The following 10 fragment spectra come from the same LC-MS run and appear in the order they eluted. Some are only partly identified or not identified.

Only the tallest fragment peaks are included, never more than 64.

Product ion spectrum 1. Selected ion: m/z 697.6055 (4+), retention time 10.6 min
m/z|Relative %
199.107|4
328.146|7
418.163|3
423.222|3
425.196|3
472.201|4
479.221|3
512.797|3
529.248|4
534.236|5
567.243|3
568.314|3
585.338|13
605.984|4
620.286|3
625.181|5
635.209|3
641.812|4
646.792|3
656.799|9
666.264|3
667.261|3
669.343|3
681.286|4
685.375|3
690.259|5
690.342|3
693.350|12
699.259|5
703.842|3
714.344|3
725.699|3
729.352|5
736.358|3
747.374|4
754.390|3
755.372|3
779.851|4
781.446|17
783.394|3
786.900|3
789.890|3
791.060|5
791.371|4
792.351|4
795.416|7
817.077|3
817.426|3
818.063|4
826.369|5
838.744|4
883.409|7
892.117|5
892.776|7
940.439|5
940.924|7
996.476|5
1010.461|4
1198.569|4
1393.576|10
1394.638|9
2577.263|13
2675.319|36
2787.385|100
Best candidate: LPETSGMEKPQPQPEDNKPVPAAAQK
ID confidence: high, 90%
PTMs: none | Mass error: +0.7 ppm | Backbone bonds with an ion: 7 of 25
Fragment assignments:
  585.338 y6
  781.446 y8 +PV
  423.222 y12(3+)
  795.416 y15(2+) +PQP
  2577.263 y24
  892.117 y25(3+) +P
  1198.569 b11
  791.060 b22(3+)
  568.314 y6-NH3
  786.900 y15-NH3(2+)
  703.842 b13-NH3(2+)
  693.350 p-NH3(4+)
  2787.385 p

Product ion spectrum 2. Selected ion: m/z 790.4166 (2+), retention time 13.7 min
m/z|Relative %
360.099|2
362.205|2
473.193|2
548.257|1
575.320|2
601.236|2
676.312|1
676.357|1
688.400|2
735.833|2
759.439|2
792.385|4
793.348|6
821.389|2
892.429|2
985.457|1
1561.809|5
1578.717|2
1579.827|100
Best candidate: KAVFELAQTTETNK
ID confidence: high, 90%
PTMs: none | Mass error: -4.2 ppm | Backbone bonds with an ion: 4 of 13
Fragment assignments:
  362.205 y3 +TNK
  821.389 y7
  892.429 y8 +A
  575.320 b5
  688.400 b6 +L
  759.439 b7 +A
  676.312 y6-NH3
  1579.827 p

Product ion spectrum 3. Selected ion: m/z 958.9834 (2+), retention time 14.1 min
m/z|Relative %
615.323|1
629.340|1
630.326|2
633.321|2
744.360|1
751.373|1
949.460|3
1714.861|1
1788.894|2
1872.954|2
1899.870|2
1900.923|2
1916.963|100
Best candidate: TTTLYAC[Carbamidomethyl]LNHINRPDK
ID confidence: low, 60%
Fragment assignments:
  629.340 y5
  1714.861 y14
  633.321 b6-H2O
  1916.963 p

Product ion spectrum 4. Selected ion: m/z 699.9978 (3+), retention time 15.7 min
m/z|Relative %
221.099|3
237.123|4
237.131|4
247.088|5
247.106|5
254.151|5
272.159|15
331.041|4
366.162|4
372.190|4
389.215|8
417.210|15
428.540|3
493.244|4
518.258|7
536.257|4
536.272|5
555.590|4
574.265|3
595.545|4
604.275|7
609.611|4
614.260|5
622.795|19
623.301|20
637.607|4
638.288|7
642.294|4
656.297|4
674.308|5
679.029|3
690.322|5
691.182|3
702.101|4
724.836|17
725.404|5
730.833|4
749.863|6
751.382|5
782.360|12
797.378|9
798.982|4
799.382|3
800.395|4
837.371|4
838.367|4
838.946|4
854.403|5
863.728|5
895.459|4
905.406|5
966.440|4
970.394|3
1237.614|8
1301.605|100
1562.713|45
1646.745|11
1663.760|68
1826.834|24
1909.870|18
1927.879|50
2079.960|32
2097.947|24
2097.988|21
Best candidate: GITYTNFGPGMSM[Oxidation]GHSVVAR
ID confidence: low, 55%
Runners-up: GITYTNFGPGM[Oxidation]SMGHSVVAR (very low, 35%)
Fragment assignments (best match):
  725.404 y7
  574.265 y11(2+)
  622.795 y12(2+) +P
  1301.605 y13 +G
  724.836 y14(2+) +F
  1562.713 y15 +N
  1663.760 y16 +T
  1826.834 y17 +Y
  609.611 y17(3+)
  1927.879 y18 +T
  272.159 b3 +GIT
  536.272 b5 +YT
  797.378 b7 +NF
  854.403 b8 +G
  1237.614 y13-CH4SO
  642.294 y13-H2O(2+)
  1646.745 y16-NH3
  905.406 y17-NH3(2+)
  1909.870 y18-H2O
  254.151 b3-H2O
  417.210 b4-H2O
  518.258 b5-H2O
  837.371 b8-NH3
  2097.988 p
  366.162 internal TYT
  623.301 y12(2+)+i

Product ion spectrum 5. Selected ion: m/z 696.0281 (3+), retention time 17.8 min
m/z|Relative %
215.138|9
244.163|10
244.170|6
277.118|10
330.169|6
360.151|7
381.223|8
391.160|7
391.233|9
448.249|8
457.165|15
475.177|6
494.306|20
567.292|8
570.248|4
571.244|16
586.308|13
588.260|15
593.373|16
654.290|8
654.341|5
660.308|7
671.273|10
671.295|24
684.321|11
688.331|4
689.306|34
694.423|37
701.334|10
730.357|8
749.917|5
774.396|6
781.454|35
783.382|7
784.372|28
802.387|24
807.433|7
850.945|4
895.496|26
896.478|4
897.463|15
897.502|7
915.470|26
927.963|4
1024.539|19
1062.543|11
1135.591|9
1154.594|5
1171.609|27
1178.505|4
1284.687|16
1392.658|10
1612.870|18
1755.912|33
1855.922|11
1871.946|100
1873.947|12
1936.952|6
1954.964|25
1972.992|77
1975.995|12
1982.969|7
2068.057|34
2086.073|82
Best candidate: LTDGSNTLIFENSTVIHPK
ID confidence: very high, 99%
PTMs: none | Mass error: -5.6 ppm | Backbone bonds with an ion: 16 of 18
Fragment assignments:
  244.163 y2 +PK
  381.223 y3 +H
  494.306 y4 +I
  593.373 y5 +V
  694.423 y6 +T
  781.454 y7 +S
  391.233 y7(2+)
  895.496 y8 +N
  448.249 y8(2+)
  1024.539 y9 +E
  1171.609 y10 +F
  586.308 y10(2+)
  1284.687 y11 +I
  749.917 y13(2+) +TL
  1612.870 y14 +N
  1871.946 y17 +DGS
  1972.992 y18 +T
  215.138 b2 +LT
  330.169 b3 +D
  588.260 b6 +GSN
  689.306 b7 +T
  802.387 b8 +L
  915.470 b9 +I
  1062.543 b10 +F
  1392.658 b13 +ENS
  1154.594 y10-NH3
  927.963 y17-NH3(2+)
  1954.964 y18-H2O
  570.248 b6-H2O
  671.295 b7-H2O
  784.372 b8-H2O
  897.463 b9-H2O
  774.396 a8
  2086.073 p
  277.118 internal FE
  360.151 internal GSNT
  391.160 internal FEN

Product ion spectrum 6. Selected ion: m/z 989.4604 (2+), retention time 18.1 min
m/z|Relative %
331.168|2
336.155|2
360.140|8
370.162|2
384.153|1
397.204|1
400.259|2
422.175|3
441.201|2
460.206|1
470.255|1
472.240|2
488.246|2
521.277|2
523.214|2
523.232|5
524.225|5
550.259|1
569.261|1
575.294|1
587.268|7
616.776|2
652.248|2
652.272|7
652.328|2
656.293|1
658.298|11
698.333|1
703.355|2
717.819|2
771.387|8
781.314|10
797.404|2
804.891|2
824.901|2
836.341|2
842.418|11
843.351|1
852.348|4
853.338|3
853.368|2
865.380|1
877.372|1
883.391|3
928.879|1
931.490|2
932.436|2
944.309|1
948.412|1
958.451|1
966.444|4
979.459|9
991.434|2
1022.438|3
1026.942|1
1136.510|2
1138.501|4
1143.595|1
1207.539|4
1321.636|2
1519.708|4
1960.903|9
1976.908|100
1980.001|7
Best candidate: TEEVQALANGLAEETSC[Carbamidomethyl]R
ID confidence: very high, 99%
PTMs: carbamidomethylation on C17 | Mass error: -2.4 ppm | Backbone bonds with an ion: 12 of 17
Fragment assignments:
  422.175 y3 +SC[Carbamidomethyl]R
  523.232 y4 +T
  652.272 y5 +E
  781.314 y6 +E
  852.348 y7 +A
  1022.438 y9 +GL
  1136.510 y10 +N
  1207.539 y11 +A
  1519.708 y14 +QAL
  360.140 b3 +TEE
  587.268 b5 +VQ
  658.298 b6 +A
  771.387 b7 +L
  842.418 b8 +A
  948.412 y8-NH3
  441.201 b4-H2O
  569.261 b5-H2O

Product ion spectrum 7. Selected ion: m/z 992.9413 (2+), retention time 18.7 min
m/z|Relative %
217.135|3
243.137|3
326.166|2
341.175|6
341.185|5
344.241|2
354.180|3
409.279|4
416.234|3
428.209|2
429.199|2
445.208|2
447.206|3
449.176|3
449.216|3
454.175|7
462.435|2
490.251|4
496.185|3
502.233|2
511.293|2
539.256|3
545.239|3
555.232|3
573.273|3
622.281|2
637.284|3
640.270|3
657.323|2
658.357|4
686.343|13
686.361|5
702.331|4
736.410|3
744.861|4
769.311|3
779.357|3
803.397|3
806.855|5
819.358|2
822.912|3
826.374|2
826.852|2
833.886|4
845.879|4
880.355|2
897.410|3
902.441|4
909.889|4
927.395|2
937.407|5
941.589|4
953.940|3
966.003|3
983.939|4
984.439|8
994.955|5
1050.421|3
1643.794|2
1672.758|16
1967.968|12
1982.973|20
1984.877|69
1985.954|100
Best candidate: LMEAGALDTWQESVC[Carbamidomethyl]M[Oxidation]K
ID confidence: high, 90%
PTMs: carbamidomethylation on C15 and oxidation on M16 | Mass error: -3.0 ppm | Backbone bonds with an ion: 8 of 16
Fragment assignments:
  454.175 y3 +C[Carbamidomethyl]M[Oxidation]K
  640.270 y5 +SV
  769.311 y6 +E
  445.208 b4
  502.233 b5 +G
  573.273 b6 +A
  686.361 b7 +L
  902.441 b9 +DT
  622.281 y5-H2O
  880.355 y7-NH3
  927.395 y16-H2O(2+)
  217.135 a2
  658.357 a7
  983.939 p-H2O(2+)
  984.439 p-NH3(2+)
  1984.877 p

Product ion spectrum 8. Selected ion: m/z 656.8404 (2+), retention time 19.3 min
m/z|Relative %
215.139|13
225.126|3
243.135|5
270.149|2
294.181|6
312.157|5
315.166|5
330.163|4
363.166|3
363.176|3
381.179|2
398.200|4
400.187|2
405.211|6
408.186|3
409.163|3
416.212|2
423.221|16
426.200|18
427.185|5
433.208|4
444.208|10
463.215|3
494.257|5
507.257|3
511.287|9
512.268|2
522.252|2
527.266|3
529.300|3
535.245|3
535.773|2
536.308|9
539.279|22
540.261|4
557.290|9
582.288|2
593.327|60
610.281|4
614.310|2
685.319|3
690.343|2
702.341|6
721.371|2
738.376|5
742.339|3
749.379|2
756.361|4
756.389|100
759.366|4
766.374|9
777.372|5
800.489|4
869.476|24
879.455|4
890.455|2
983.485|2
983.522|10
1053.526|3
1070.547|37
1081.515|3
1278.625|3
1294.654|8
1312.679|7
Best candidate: EISNIYGIEFK
ID confidence: very high, 99%
PTMs: none | Mass error: -3.7 ppm | Backbone bonds with an ion: 8 of 10
Fragment assignments:
  294.181 y2 +FK
  423.221 y3 +E
  536.308 y4 +I
  593.327 y5 +G
  756.389 y6 +Y
  869.476 y7 +I
  983.522 y8 +N
  1070.547 y9 +S
  535.773 y9(2+)
  243.135 b2 +EI
  330.163 b3 +S
  444.208 b4 +N
  557.290 b5 +I
  777.372 b7 +YG
  890.455 b8 +I
  405.211 y3-H2O
  738.376 y6-H2O
  1053.526 y9-NH3
  527.266 y9-NH3(2+)
  225.126 b2-H2O
  312.157 b3-H2O
  426.200 b4-H2O
  427.185 b4-NH3
  539.279 b5-H2O
  540.261 b5-NH3
  702.341 b6-H2O
  759.366 b7-H2O
  215.139 a2
  416.212 a4
  749.379 a7
  1312.679 p
  315.166 internal ISN
  463.215 internal YGIE

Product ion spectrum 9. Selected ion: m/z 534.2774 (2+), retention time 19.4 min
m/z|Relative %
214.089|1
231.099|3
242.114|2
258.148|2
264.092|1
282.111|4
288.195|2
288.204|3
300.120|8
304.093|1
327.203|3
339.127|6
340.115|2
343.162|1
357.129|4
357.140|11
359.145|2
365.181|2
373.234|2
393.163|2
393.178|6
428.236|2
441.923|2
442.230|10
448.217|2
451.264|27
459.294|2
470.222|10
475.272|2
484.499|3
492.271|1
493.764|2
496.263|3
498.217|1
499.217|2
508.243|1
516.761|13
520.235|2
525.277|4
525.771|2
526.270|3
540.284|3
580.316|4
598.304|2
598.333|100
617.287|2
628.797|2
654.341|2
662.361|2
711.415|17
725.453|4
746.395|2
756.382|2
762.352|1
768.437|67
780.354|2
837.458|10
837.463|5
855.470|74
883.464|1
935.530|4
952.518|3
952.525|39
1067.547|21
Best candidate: DPSGIFYIR
ID confidence: very high, 99%
PTMs: none | Mass error: -4.2 ppm | Backbone bonds with an ion: 7 of 8
Fragment assignments:
  288.204 y2 +IR
  451.264 y3 +Y
  598.333 y4 +F
  711.415 y5 +I
  768.437 y6 +G
  855.470 y7 +S
  428.236 y7(2+)
  952.525 y8 +P
  300.120 b3 +DPS
  357.140 b4 +G
  470.222 b5 +I
  617.287 b6 +F
  780.354 b7 +Y
  837.463 y7-H2O
  282.111 b3-H2O
  339.127 b4-H2O
  762.352 b7-H2O
  442.230 a5
  525.277 p-H2O(2+)
  525.771 p-NH3(2+)
  1067.547 p
  242.114 internal PSG

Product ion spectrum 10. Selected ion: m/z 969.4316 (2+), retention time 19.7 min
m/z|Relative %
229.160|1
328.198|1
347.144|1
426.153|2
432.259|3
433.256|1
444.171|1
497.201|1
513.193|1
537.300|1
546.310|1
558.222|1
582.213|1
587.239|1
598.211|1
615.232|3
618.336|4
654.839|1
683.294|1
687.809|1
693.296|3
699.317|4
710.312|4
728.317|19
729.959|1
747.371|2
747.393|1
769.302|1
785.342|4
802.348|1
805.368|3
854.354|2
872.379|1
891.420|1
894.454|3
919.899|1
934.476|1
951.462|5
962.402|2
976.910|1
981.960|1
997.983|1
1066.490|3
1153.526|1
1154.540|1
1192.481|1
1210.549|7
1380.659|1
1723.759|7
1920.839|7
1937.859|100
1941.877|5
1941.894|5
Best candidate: VDDGGNGIGSDGFEWSGLR
ID confidence: very high, 99%
PTMs: none | Mass error: -3.3 ppm | Backbone bonds with an ion: 13 of 18
Fragment assignments:
  432.259 y4
  618.336 y5 +W
  747.371 y6 +E
  894.454 y7 +F
  951.462 y8 +G
  1066.490 y9 +D
  1153.526 y10 +S
  1210.549 y11 +G
  1380.659 y13 +GI
  1723.759 y17
  919.899 y18(2+) +D
  444.171 b5
  558.222 b6 +N
  615.232 b7 +G
  728.317 b8 +I
  785.342 b9 +G
  872.379 b10 +S
  328.198 y3-NH3
  598.211 b7-NH3
  710.312 b8-H2O
  854.354 b10-H2O
  587.239 a7
  1937.859 p

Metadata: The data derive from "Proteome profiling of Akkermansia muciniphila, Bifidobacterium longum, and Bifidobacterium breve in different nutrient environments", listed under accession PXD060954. Organism: Akkermansia muciniphila ATCC BAA-835. Sample details: strain: ATCC BAA-835; treatment: monoculture; medium: BHI base medium; material: cell pellet; time: 24 h. Digestion protease: trypsin. Instrument of acquisition: timsTOF Pro.